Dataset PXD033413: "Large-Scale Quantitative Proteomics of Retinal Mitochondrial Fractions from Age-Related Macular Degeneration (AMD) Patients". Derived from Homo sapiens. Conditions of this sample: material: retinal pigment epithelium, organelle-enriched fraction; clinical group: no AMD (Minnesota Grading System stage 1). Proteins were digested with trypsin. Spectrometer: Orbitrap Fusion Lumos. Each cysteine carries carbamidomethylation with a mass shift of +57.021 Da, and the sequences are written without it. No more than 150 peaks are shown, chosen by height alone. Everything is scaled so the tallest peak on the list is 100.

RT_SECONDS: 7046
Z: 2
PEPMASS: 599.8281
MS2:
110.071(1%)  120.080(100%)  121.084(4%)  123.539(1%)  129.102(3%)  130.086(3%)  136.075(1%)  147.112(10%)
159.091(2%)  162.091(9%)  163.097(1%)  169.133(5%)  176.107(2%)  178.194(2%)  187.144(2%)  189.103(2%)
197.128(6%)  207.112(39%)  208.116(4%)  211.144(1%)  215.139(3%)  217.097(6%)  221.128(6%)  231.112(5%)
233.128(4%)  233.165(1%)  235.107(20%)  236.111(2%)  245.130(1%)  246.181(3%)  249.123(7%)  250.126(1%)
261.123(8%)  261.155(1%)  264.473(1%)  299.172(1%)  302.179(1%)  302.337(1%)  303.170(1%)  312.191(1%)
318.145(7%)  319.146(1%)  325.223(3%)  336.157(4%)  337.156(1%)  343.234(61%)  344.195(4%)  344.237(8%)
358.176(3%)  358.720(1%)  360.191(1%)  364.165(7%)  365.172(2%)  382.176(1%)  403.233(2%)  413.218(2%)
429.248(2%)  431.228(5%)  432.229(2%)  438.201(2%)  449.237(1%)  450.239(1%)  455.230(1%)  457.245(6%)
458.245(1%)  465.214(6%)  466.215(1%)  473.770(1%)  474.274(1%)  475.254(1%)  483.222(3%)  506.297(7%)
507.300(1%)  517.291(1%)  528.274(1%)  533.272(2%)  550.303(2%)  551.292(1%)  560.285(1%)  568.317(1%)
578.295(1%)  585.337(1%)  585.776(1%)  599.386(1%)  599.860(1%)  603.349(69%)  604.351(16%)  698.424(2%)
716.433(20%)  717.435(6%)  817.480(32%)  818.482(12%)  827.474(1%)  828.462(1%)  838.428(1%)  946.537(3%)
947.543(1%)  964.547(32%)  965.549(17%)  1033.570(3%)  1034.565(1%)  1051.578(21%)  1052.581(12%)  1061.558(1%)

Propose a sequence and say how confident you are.
FSFTLPYPVK [0.99]

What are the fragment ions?
147.112 y1, 246.181 y2, 343.234 y3, 506.297 y4, 603.349 y5, 302.179 y5++, 716.433 y6, 358.720 y6++, 817.480 y7, 964.547 y8, 1051.578 y9, 235.107 b2, 382.176 b3, 483.222 b4, 129.102 y1-H2O, 130.086 y1-NH3, 325.223 y3-H2O, 946.537 y8-H2O, 473.770 y8-H2O++, 1033.570 y9-H2O, 517.291 y9-H2O++, 217.097 b2-H2O, 364.165 b3-H2O, 465.214 b4-H2O, 578.295 b5-H2O, 207.112 a2, 455.230 a4, 169.133 internal-PV-CO, 187.144 internal-TL-CO, 197.128 internal-PV, 211.144 internal-LP, 215.139 internal-TL, 221.128 internal-FT-CO, 231.112 internal-FT-H2O, 233.128 internal-PY-CO, 249.123 internal-FT, 261.123 internal-PY, 312.191 internal-TLP, 318.145 internal-SFT-H2O, 336.157 internal-SFT, 358.176 internal-PYP, 360.191 internal-YPV, 449.237 internal-SFTL, 457.245 internal-PYPV, 475.254 internal-TLPY, 120.080 immonium F, 136.075 immonium Y, 121.084 immonium F 13C, 208.116 a2 13C, 236.111 b2 13C, 250.126 internal-FT 13C, 319.146 internal-SFT-H2O 13C, 344.237 y3 13C, 365.172 b3-H2O 13C, 458.245 internal-PYPV 13C, 466.215 b4-H2O 13C, 474.274 y8-H2O++ 13C, 507.300 y4 13C, 604.351 y5 13C, 717.435 y6 13C, 818.482 y7 13C, 947.543 y8-H2O 13C, 965.549 y8 13C, 1034.565 y9-H2O 13C, 1052.581 y9 13C